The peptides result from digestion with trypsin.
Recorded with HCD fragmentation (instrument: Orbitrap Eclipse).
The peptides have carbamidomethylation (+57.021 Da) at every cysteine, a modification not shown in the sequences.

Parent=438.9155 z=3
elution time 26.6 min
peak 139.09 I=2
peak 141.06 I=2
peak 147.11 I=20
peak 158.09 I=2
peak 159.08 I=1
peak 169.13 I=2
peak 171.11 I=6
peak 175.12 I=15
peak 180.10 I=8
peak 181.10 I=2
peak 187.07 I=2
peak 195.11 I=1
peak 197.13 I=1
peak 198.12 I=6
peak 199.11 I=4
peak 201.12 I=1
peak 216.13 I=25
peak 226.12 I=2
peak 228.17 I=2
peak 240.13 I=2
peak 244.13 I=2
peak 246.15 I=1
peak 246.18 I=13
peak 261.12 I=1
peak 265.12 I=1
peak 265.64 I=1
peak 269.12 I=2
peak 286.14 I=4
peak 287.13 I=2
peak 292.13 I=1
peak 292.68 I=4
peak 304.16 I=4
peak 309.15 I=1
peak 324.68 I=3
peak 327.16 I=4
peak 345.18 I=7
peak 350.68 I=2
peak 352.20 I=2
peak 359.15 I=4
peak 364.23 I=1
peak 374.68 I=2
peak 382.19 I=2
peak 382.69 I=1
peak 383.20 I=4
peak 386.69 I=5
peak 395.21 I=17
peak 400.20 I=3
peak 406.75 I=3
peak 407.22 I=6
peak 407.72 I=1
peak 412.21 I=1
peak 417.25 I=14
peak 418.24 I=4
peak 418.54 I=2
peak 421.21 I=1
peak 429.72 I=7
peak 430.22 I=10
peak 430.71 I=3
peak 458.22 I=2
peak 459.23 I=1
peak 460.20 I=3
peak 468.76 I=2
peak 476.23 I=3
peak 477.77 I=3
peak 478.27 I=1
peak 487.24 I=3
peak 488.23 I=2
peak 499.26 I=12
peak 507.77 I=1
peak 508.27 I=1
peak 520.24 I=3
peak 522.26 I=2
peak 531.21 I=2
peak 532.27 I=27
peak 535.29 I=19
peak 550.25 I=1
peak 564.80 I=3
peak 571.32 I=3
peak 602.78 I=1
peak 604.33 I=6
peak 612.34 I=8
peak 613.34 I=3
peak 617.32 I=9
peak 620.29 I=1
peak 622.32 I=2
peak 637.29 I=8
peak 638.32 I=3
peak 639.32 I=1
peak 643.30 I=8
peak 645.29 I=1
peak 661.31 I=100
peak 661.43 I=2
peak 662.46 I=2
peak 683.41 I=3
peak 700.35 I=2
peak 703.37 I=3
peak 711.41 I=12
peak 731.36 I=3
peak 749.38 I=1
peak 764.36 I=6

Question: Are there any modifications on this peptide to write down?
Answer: None to report.

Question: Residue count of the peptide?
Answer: Residue count: 11.

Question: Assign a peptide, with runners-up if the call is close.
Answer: VRQDLVKDDVK (confident)

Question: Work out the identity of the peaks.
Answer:
  147.11 y1 +K
  246.18 y2 +V
  476.23 y4 +DD
  604.33 y5 +K
  352.20 y6(2+) +V
  499.26 b4
  612.34 b5 +L
  711.41 b6 +V
  477.77 b8(2+) +KD
  535.29 b9(2+) +D
  228.17 y2-H2O
  458.22 y4-H2O
  468.76 b8-H2O(2+)
  683.41 a6

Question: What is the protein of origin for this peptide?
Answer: Dihydrolipoamide acetyltransferase component of pyruvate dehydrogenase complex (Pdhx, A0A9J7GBZ7), residues 318 to 328; the same sequence is also encoded elsewhere (other genes: 2).

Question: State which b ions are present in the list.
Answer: b4, b5, b6, b8 and b9.